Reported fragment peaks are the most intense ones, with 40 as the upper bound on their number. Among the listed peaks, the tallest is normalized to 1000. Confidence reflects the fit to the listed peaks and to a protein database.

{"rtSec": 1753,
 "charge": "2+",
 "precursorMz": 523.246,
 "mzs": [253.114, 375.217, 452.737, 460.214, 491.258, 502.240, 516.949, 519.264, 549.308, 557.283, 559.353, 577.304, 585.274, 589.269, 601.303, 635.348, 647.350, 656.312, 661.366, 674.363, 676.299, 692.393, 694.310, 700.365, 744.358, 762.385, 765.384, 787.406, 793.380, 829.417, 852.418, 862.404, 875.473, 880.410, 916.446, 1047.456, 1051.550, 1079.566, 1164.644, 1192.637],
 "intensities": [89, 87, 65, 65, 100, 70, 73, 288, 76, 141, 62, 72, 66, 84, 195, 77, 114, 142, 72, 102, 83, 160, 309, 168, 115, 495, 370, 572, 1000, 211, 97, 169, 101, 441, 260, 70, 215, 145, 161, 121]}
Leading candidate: SESRFSVSF
Assignment confidence: 98%
Also possible: none
PTMs: none
Chemical formula: C46H68N12O16
Theoretical neutral mass: 1044.4876 Da
Intensity explained: 40%
Backbone bonds with an ion: 5 of 8
Protein match: Mediator of RNA polymerase II transcription subunit 1 (MED1, Q15648)
Residues: 446-454
Species: Homo sapiens
Observed mass: 1044.477 Da
Explained peaks:
- 253.114: y2
- 460.214: b4
- 589.269: b5-H2O
- 676.299: b6-H2O
- 694.310: b6
- 765.384: a7
- 793.380: b7
- 829.417: y7
- 852.418: a8
- 862.404: b8-H2O
- 880.410: b8

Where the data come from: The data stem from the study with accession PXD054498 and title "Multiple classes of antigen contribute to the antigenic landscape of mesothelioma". The biological material was derived from Homo sapiens. Recorded for this sample: material: pleural effusion cells; clinical group: epithelioid malignant pleural mesothelioma; extract: HLA class I peptides (W6/32 immunoprecipitation). Was there a digestion step? No, the peptides were measured without protease treatment. MS instrument: Bruker Daltonics timsTOF series.